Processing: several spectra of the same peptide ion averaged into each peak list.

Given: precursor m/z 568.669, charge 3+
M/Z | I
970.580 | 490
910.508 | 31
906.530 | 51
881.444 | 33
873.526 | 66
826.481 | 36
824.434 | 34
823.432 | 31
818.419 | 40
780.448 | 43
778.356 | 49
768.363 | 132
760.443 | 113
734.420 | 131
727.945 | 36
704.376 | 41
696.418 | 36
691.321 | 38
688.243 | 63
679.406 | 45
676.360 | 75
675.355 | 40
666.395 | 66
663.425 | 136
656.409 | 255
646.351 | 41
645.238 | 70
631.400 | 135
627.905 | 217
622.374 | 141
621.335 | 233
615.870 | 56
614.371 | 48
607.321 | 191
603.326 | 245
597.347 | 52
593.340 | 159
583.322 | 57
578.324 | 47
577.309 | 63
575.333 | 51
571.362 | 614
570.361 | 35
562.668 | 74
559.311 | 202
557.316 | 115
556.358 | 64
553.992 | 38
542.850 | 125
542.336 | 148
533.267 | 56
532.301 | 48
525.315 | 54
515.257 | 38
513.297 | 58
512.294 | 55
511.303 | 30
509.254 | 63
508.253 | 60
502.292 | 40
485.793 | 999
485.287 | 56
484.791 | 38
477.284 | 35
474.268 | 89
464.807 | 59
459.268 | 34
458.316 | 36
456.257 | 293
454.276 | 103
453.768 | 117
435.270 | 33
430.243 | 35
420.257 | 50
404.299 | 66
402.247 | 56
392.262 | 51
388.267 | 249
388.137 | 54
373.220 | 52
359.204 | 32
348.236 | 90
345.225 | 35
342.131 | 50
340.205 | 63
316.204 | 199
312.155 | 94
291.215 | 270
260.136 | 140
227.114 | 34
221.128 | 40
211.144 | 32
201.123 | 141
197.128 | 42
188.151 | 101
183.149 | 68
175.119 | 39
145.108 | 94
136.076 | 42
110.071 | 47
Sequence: (+144.10)-DITFIPIESRPK(+144.10) (confidence 99%)
PTMs: an iTRAQ 4-plex tag on the N-terminus and an iTRAQ 4-plex tag on K12
Chemical formula: C73[13C]6H130N18[15N]2O21
Calculated monoisotopic mass: 1702.9861 Da
Bonds covered: 10 of 11
Peak annotations: 145.108 intact tag, 183.149 int. IP-28, 211.144 int. IP, 260.136 b1, 291.215 y1, 316.204 y4^2+, 345.225 a2, 373.220 b2, 388.267 y2, 456.257 b3-18, 474.268 b3, 477.284 y7-17^2+, 485.793 y7^2+, 542.336 y8^2+, 562.668 p-18^3+, 583.322 int. PIESR, 593.340 a4, 603.326 b4-18, 614.371 y4-17, 615.870 y9^2+, 621.335 b4, 631.400 y4, 666.395 y10^2+, 734.420 b5, 760.443 y5, 873.526 y6, 970.580 y7

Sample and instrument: Taxon: Plasmodium falciparum. Spectra were acquired by HCD fragmentation.